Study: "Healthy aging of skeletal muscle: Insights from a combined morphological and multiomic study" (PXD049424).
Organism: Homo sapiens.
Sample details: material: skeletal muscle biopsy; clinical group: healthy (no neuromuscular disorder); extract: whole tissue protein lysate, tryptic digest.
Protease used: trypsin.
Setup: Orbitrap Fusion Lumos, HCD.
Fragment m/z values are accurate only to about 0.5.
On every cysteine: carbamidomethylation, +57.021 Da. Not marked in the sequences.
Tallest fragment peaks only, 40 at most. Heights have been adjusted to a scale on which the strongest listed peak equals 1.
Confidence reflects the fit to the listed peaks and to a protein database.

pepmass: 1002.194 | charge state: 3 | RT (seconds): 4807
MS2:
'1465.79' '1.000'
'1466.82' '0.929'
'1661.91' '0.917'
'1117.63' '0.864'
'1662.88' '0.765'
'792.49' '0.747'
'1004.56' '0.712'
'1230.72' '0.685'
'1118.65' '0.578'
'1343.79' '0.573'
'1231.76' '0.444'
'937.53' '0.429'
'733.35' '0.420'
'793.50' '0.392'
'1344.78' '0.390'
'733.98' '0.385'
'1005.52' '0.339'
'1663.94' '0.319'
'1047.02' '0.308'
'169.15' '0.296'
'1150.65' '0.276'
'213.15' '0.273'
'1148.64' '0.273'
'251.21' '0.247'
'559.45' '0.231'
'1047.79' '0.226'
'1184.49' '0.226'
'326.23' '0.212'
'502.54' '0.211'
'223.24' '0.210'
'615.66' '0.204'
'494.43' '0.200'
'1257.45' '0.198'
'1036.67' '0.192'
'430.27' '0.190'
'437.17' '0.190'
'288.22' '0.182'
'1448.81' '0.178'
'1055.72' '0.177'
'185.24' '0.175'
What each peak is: [(937.53, "y10"), (1036.67, "y11"), (1150.65, "y12"), (1465.79, "y15"), (733.35, "y15²⁺"), (1661.91, "y17"), (251.21, "b2"), (437.17, "b4"), (792.49, "b8"), (1004.56, "b10"), (1117.63, "b11"), (559.45, "b11²⁺"), (1230.72, "b12"), (1343.79, "b13"), (1448.81, "y15-NH3"), (223.24, "a2"), (793.50, "b8 13C"), (1005.52, "b10 13C"), (1118.65, "b11 13C"), (1231.76, "b12 13C"), (1344.78, "b13 13C"), (1466.82, "y15 13C"), (1662.88, "y17 13C")]
Proposed sequence: HIADLAGNPDLILPVPAFNVIN[Ammonia-loss]GGSHAGNK
Confidence: 15%
Could also be: HIADLAGNPDLILPVPAFNVINGGSHAGN[Ammonia-loss]K [15%]
Positional isomers that this scan does not fully resolve.
Precursor neutral mass: 3003.560 Da